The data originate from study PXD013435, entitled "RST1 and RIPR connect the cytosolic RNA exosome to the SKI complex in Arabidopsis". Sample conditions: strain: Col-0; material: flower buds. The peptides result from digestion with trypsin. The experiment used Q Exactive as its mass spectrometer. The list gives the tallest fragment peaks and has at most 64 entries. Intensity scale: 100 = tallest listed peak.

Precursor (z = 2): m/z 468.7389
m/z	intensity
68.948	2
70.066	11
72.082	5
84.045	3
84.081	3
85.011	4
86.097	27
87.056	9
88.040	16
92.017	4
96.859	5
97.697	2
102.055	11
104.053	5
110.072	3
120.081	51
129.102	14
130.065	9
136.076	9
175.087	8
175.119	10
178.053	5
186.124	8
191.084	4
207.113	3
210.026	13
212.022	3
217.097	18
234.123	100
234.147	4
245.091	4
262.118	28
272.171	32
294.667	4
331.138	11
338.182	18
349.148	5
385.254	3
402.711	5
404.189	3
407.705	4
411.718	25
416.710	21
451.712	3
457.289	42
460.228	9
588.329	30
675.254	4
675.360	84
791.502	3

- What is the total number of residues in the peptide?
  It has 8 residues.

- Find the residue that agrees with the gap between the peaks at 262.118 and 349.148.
  The peaks are 87.030 apart, matching serine (S) with residue mass 87.032.

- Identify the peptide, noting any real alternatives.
  NFSMGKPR
Reliability: 0.99
Alternatives: none close

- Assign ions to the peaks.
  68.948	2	unassigned
70.066	11	imm(P)
72.082	5	unassigned
84.045	3	unassigned
84.081	3	imm(K-NH3)
85.011	4	unassigned
86.097	27	unassigned
87.056	9	a1
88.040	16	unassigned
92.017	4	unassigned
96.859	5	unassigned
97.697	2	unassigned
102.055	11	unassigned
104.053	5	imm(M)
110.072	3	unassigned
120.081	51	imm(F)
129.102	14	unassigned
130.065	9	unassigned
136.076	9	unassigned
175.087	8	unassigned
175.119	10	y1
178.053	5	unassigned
186.124	8	int(GK)
191.084	4	unassigned
207.113	3	unassigned
210.026	13	unassigned
212.022	3	unassigned
217.097	18	unassigned
234.123	100	a2
234.147	4	unassigned
245.091	4	b2-NH3
262.118	28	b2
272.171	32	y2
294.667	4	y5^2
331.138	11	b3-H2O
338.182	18	y6^2
349.148	5	b3
385.254	3	unassigned
402.711	5	y7-H2O^2
404.189	3	unassigned
407.705	4	unassigned
411.718	25	y7^2
416.710	21	unassigned
451.712	3	unassigned
457.289	42	y4
460.228	9	precursor-NH3^2
588.329	30	y5
675.254	4	unassigned
675.360	84	y6
791.502	3	unassigned

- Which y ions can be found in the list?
  y1, y2, y4, y5, y6 and y7.

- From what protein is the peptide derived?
  NAD(P)H-quinone oxidoreductase subunit M, chloroplastic (ndhM, Q2V2S7), residues 190 to 197 (other genes whose proteins hold it: 1).

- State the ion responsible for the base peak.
  m/z 234.123 represents a2, namely the first 2 residues (NF), charge 1+, minus CO.